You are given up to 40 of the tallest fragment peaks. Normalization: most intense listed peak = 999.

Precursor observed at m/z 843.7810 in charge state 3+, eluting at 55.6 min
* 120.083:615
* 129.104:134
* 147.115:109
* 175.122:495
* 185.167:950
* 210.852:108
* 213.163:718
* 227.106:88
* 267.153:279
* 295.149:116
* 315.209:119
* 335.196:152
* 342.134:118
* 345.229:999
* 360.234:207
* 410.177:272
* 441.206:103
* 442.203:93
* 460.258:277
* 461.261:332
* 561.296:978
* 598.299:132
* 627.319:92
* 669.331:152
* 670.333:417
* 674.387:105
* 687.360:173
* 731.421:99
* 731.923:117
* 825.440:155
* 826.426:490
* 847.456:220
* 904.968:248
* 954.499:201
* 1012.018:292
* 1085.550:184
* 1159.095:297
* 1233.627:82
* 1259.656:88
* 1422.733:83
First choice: IVFFDVDGTLYNTQNKIPESTK, probability 0.99
Modifications: none; Precursor mass error: +16.3 ppm; Intensity explained: 57%; Bond coverage: 11 of 21; Source protein: Cof-type HAD-IIB family hydrolase (ykrA, A0A1D2LTI8); Residues: 4-25; Precursor neutral mass: 2528.321 Da
Peaks accounted for:
* 120.083:615 [imm(F)]
* 129.104:134 [y1-H2O]
* 147.115:109 [y1]
* 175.122:495 [unknown]
* 185.167:950 [a2]
* 210.852:108 [unknown]
* 213.163:718 [b2]
* 227.106:88 [internal PE]
* 267.153:279 [internal FF-CO]
* 295.149:116 [internal FF]
* 315.209:119 [unknown]
* 335.196:152 [y3]
* 342.134:118 [unknown]
* 345.229:999 [unknown]
* 360.234:207 [b3]
* 410.177:272 [internal FFD]
* 441.206:103 [unknown]
* 442.203:93 [unknown]
* 460.258:277 [unknown]
* 461.261:332 [unknown]
* 561.296:978 [y5]
* 598.299:132 [unknown]
* 627.319:92 [unknown]
* 669.331:152 [unknown]
* 670.333:417 [unknown]
* 674.387:105 [y6]
* 687.360:173 [unknown]
* 731.421:99 [unknown]
* 731.923:117 [unknown]
* 825.440:155 [unknown]
* 826.426:490 [unknown]
* 847.456:220 [y15^2+]
* 904.968:248 [y16^2+]
* 954.499:201 [y17^2+]
* 1012.018:292 [y18^2+]
* 1085.550:184 [y19^2+]
* 1159.095:297 [y20^2+]
* 1233.627:82 [unknown]
* 1259.656:88 [unknown]
* 1422.733:83 [y12]

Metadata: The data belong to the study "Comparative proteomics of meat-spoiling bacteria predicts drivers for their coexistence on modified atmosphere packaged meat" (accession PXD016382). Experimental condition: material: bacterial cells; medium: meat simulation medium; time: exponential growth phase. Proteolysis: trypsin. Spectra were acquired by HCD fragmentation; the instrument was Q Exactive HF-X.